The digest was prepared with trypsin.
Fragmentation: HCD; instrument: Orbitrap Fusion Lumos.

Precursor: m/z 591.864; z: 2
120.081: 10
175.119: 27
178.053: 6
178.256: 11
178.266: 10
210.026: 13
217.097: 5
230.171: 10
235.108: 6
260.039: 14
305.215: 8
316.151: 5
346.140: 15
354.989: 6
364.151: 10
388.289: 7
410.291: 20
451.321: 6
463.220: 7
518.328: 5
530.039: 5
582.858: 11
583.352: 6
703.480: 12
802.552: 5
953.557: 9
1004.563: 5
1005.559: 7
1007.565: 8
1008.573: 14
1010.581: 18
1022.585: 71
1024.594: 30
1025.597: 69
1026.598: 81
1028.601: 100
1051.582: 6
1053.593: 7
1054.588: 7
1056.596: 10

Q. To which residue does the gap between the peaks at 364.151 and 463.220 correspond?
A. Difference 99.069, in line with valine (V) (residue mass 99.068).

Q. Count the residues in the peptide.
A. The peptide is 7 residues long.

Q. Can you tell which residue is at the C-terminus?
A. Arginine [R].

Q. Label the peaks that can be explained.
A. imm F at 120.081, y1 at 175.119, b2-H2O at 217.097, b2 at 235.108, whole tag at 305.215, int SEV at 316.151, b3-H2O at 346.140, b3 at 364.151, y4++ at 410.291, b4 at 463.220, y6++ at 518.328, parent-H2O++ at 582.858, parent-NH3++ at 583.352, y3-NH3 at 703.480, y4-NH3 at 802.552

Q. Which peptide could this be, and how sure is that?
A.
1. FSEVLK(tmtpro)R	almost certain, 98%

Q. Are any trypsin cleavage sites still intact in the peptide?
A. 1 missed, following K6.

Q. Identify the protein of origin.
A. Creatine kinase B-type (Ckb, Q04447), residues 308 to 314.

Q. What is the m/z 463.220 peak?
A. The peak at m/z 463.220 belongs to b4, i.e. the first 4 residues (FSEV), charge 1+.